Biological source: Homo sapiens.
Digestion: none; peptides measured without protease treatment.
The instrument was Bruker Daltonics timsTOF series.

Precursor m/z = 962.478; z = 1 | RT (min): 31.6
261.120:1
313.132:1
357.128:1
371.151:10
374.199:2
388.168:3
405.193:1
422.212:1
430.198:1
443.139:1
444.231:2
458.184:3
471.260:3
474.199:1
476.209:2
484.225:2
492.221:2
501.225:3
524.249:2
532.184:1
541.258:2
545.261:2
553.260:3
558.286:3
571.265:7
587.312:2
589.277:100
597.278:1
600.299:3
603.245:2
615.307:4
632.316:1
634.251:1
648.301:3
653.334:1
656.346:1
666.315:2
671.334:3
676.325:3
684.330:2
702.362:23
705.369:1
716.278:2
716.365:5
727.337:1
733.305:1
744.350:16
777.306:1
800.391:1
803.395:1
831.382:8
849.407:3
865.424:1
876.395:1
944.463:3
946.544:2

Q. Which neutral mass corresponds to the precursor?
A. 961.471 Da [(m/z − 1.00728) × 1].

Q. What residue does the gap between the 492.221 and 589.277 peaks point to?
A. The gap equals 97.056 and corresponds to proline (P), which has a residue mass of 97.053.

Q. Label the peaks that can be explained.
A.
b2+	261.120
internal-PSGE	371.151
b3+	374.199
y4+	405.193
internal-PSGES	458.184
b4+	471.260
y5+	492.221
b5+	558.286
y6-H2O+	571.265
a6+	587.312
y6+	589.277
b6+	615.307
y7+	702.362
b7+	744.350
a8+	803.395
b8+	831.382
y8+	865.424
precursor-H2O+	944.463

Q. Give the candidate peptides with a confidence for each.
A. PYLPSGESL
Confidence: 99%

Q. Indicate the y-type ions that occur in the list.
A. y4, y5, y6, y7 and y8.

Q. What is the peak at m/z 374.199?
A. What appears at m/z 374.199 is b3+, namely the first 3 residues (PYL), charge 1+.

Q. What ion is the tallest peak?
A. That peak, m/z 589.277, is y6+: the last 6 residues (PSGESL), charge 1+.

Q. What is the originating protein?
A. Proteasomal ubiquitin receptor ADRM1 (ADRM1, Q16186), residues 312 to 320.